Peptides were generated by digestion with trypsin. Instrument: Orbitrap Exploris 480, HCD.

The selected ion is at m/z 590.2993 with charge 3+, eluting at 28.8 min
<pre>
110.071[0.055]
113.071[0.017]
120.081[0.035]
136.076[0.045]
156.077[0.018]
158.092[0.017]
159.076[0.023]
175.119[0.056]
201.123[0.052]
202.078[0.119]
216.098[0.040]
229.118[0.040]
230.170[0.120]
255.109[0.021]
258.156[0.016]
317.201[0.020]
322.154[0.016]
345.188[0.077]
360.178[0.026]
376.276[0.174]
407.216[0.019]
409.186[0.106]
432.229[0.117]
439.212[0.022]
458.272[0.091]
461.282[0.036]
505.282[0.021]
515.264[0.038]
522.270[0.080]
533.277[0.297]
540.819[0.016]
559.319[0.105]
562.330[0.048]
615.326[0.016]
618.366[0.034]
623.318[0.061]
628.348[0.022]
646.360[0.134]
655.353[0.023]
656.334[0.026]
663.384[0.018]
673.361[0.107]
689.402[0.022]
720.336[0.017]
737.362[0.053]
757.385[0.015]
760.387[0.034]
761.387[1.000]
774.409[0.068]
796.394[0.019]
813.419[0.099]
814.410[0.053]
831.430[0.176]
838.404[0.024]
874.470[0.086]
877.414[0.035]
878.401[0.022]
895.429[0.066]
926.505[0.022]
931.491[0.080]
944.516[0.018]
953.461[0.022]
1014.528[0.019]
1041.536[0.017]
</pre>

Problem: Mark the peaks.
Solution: y1 +R (175.119), y2 +M(+15.99) (322.154), y3 +S (409.186), y4 +L (522.270), y5 +T (623.318), y6 +N (737.362), y7 +T (838.404), y8 +G (895.429), b1 +(+229.16)-S (317.201), b2 +D (432.229), b3 +T (533.277), b4 +L (646.360), b5 +D (761.387), b6 +I (874.470), b7 +G (931.491), y1-17 (158.092), y2-64 (258.156), y3-64 (345.188), y4-64 (458.272), y5-64 (559.319), y6-64 (673.361), y6-17 (720.336), y6-18^2 (360.178), y7-64 (774.409), y8-64 (831.430), y8-18 (877.414), y8-17 (878.401), y8-18^2 (439.212), y9-64 (944.516), b3-18 (515.264), b4-18 (628.348), b8-18 (1014.528), a3 (505.282), a4 (618.366), int. GT (159.076), int. LS (201.123), int. TN (216.098), int. LD (229.118), cleaved tag (230.170)

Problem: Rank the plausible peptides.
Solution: (+229.16)-SDTLDIGTNTLSM(+15.99)R (prob. 90%)

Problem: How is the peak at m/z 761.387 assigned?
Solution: The peak at m/z 761.387 is the ion b5, which here means the first 5 residues (SDTLD), charge 1+.